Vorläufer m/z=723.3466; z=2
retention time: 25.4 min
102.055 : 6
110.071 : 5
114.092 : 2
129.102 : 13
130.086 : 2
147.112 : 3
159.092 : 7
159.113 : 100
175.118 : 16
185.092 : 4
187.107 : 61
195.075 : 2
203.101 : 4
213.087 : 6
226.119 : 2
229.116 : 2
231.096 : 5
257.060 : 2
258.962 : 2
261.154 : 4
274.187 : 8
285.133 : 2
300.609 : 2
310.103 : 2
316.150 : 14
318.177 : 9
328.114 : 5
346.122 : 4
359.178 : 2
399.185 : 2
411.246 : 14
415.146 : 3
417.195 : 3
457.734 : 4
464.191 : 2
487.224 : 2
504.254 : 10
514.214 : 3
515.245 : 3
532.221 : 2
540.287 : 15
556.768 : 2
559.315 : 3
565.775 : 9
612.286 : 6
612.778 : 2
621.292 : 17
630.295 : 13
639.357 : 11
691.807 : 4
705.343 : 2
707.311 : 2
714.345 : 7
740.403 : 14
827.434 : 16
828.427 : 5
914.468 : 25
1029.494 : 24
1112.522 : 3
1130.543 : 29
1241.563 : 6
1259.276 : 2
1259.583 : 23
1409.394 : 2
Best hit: SVETDSSTVEHVR
Match probability: 0.99
Close rivals: none close
Modifications: none; Molecular formula: C58H96N18O25; Monoisotopic mass: 1444.6794 Da; Cleavages seen: 11 of 12; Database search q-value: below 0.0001; Measured neutral mass: 1444.679 Da
Annotation: 175.118 = y1, 274.187 = y2, 411.246 = y3, 540.287 = y4, 639.357 = y5, 740.403 = y6, 827.434 = y7, 914.468 = y8, 457.734 = y8++, 1029.494 = y9, 515.245 = y9++, 1130.543 = y10, 565.775 = y10++, 1259.583 = y11, 630.295 = y11++, 187.107 = b2, 316.150 = b3, 417.195 = b4, 532.221 = b5, 1112.522 = y10-H2O, 556.768 = y10-H2O++, 1241.563 = y11-H2O, 621.292 = y11-H2O++, 399.185 = b4-H2O, 514.214 = b5-H2O, 159.113 = a2, 714.345 = precursor-H2O++, 203.101 = int ET-CO, 213.087 = int ET-H2O, 229.116 = int VE, 231.096 = int ET, 328.114 = int ETD-H2O, 346.122 = int ETD, 102.055 = imm E, 110.071 = imm H

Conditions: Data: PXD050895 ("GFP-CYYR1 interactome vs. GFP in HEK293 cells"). Taxonomy: Homo sapiens. Conditions of this sample: strain: HEK293; material: cell lysate; extract: GFP-Trap affinity pull-down. The digesting enzyme was trypsin. Instrument: Q Exactive HF-X, HCD.